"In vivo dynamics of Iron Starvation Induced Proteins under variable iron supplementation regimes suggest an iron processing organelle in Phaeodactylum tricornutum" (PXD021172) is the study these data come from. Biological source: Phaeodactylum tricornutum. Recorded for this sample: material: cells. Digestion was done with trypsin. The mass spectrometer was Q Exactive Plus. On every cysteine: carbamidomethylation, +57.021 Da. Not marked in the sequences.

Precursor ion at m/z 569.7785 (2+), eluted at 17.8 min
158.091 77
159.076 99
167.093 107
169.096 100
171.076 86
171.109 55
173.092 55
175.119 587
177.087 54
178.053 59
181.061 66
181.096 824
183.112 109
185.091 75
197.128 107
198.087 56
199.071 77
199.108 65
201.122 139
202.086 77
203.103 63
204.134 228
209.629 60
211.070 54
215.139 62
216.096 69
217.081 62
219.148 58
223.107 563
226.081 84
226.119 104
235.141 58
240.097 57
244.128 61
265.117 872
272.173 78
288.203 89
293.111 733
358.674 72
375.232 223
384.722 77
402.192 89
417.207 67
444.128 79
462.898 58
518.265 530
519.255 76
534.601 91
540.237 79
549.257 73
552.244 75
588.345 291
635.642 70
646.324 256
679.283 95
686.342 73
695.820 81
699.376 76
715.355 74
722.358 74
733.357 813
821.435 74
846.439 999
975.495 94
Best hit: YELSQSGQAR
Probability: 0.99
Elemental formula: C47H75N15O18
Theoretical neutral mass: 1137.5415 Da
Mass error: +0.9 ppm
Protein match: Protein kinase domain-containing protein (PTTT1_LOCUS46688, A0A8J9SVI8)
Peaks accounted for:
158.091,y1-17
175.119,y1
183.112,LS-18 internal
198.087,SQ-18 internal
201.122,LS internal
216.096,SQ internal
265.117,a2
293.111,b2
358.674,y7-17^2
518.265,y5
646.324,y6
715.355,y7-18
733.357,y7
846.439,y8